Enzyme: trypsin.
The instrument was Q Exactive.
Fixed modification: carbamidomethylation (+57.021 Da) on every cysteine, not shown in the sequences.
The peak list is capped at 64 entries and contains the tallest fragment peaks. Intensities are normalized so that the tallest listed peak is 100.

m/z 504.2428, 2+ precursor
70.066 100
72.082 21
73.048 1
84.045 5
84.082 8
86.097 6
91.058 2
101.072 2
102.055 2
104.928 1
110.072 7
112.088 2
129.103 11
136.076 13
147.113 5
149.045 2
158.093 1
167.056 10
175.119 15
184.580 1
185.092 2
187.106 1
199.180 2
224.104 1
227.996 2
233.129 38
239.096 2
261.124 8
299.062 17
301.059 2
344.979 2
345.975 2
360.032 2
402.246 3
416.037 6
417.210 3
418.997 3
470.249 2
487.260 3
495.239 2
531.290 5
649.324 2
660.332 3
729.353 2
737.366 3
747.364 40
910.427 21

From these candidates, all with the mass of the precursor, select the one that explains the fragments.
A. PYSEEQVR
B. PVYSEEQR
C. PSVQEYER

Choose A, PYSEEQVR.

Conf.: 0.99
Ions assigned:
175.119 y1
402.246 y3
531.290 y4
660.332 y5
747.364 y6
910.427 y7
261.124 b2
158.093 y1-NH3
729.353 y6-H2O
233.129 a2
495.239 precursor-H2O²⁺
70.066 immonium P
72.082 immonium V
84.045 immonium E-H2O
101.072 immonium Q
102.055 immonium E
112.088 immonium R-NH3
136.076 immonium Y